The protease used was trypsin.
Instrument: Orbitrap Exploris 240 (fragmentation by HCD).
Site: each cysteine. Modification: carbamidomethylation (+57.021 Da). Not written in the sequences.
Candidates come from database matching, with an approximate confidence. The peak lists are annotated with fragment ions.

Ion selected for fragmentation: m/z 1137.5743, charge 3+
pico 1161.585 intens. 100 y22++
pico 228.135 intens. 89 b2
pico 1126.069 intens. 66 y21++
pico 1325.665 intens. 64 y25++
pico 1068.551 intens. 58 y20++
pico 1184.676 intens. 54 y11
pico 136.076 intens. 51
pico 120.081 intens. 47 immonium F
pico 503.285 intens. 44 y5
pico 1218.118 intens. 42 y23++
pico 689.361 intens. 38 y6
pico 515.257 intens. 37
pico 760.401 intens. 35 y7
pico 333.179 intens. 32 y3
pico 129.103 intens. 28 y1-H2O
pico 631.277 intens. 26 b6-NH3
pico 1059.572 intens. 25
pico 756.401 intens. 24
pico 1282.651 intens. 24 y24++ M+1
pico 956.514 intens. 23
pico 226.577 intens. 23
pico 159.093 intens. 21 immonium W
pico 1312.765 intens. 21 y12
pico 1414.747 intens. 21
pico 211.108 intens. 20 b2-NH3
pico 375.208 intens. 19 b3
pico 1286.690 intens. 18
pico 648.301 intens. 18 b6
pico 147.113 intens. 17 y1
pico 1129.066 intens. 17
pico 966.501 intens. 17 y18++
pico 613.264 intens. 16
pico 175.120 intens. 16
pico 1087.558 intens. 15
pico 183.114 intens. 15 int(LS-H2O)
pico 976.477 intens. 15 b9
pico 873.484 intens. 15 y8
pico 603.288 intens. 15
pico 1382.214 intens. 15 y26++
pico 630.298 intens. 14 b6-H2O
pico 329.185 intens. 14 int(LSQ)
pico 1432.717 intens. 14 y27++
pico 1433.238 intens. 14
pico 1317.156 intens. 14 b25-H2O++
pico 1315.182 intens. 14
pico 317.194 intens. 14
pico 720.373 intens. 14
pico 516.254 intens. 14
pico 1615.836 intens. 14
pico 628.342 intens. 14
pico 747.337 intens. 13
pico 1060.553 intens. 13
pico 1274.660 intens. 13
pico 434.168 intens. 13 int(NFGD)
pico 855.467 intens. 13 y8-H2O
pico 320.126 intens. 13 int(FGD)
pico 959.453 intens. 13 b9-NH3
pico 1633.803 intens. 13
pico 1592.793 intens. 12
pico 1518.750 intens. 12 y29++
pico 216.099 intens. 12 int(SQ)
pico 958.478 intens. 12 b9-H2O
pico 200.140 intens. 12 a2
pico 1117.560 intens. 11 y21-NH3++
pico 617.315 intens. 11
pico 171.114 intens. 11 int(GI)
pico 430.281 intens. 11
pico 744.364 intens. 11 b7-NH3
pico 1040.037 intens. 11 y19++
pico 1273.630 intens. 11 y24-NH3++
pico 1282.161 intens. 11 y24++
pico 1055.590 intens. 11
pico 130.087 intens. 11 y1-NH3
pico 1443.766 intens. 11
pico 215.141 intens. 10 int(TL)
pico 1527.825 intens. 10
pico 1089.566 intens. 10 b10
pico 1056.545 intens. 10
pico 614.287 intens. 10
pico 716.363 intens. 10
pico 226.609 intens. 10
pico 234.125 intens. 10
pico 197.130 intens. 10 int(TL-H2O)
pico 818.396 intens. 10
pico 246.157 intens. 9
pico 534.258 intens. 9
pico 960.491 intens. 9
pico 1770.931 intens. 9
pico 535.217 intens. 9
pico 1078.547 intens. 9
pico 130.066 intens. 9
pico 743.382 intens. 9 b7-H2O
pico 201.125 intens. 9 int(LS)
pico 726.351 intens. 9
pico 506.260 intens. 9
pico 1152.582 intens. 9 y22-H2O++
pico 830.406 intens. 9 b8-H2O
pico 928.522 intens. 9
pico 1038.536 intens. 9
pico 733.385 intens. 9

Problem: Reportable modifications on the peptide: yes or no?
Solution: Yes, the peptide carries deamidation on N12.

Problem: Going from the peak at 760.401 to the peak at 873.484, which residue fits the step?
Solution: A residue mass of 113.084, that of leucine or isoleucine (L/I), matches the observed gap of 113.083.

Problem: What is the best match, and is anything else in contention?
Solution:
  INFGDTLSQIAN[+0.9840]GFSSGSWDKPTLLAWGIADK (98%)

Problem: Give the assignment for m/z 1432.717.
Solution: The peak at m/z 1432.717 belongs to y27++, i.e. the last 27 residues (TLSQIANGFSSGSWDKPTLLAWGIADK), charge 2+.